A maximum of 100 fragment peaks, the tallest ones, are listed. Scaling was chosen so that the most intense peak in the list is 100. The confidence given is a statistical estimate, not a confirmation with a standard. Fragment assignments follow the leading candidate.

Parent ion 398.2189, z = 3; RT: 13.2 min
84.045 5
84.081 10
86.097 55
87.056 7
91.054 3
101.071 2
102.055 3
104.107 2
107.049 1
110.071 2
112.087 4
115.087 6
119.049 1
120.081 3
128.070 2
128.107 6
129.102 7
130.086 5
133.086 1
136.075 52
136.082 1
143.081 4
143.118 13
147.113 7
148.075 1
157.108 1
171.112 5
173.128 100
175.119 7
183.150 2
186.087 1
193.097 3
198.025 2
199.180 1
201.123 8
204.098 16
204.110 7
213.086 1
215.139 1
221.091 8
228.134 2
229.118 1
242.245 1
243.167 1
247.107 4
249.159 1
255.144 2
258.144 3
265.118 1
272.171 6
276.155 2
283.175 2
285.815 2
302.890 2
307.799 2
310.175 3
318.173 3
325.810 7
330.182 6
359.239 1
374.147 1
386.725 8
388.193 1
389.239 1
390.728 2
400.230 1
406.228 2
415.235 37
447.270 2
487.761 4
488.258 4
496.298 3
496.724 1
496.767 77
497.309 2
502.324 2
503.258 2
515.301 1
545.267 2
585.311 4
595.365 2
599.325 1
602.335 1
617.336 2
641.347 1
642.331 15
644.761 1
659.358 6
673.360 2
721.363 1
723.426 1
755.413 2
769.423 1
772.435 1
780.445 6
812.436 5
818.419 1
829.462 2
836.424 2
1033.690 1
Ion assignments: 175.119 y1; 272.171 y2; 515.301 y4; 602.335 y5; 659.358 y6; 330.182 y6^2+; 772.435 y7; 386.725 y7^2+; 829.462 y8; 415.235 y8^2+; 496.767 y9^2+; 201.123 b2; 157.108 y1-H2O; 255.144 y2-NH3; 585.311 y5-NH3; 641.347 y6-H2O; 642.331 y6-NH3; 755.413 y7-NH3; 812.436 y8-NH3; 406.228 y8-H2O^2+; 487.761 y9-H2O^2+; 488.258 y9-NH3^2+; 173.128 a2; 143.118 int(GL-CO); 171.112 int(GL); 193.097 int(YG-CO); 221.091 int(YG); 228.134 int(GLG); 258.144 int(LGS); 388.193 int(GSSR); 86.097 L/I immonium; 112.087 R-NH3 immonium; 136.075 Y immonium
Sequences that fit:
#1 SLYGLGSSRPR (confidence 99%)
PTMs: none | Precursor mass error: -1.0 ppm | Explained intensity: 70% | Backbone bonds with an ion: 8 of 10 | Species: Mus musculus | Order not fixed by the main ion series: S1-L2, S8-R9

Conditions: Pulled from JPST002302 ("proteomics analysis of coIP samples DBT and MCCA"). Source organism: Mus musculus. Sample conditions: treatment: IgG control pull-down. The enzyme used for digestion was trypsin. Note that the data were acquired on Q Exactive with HCD fragmentation.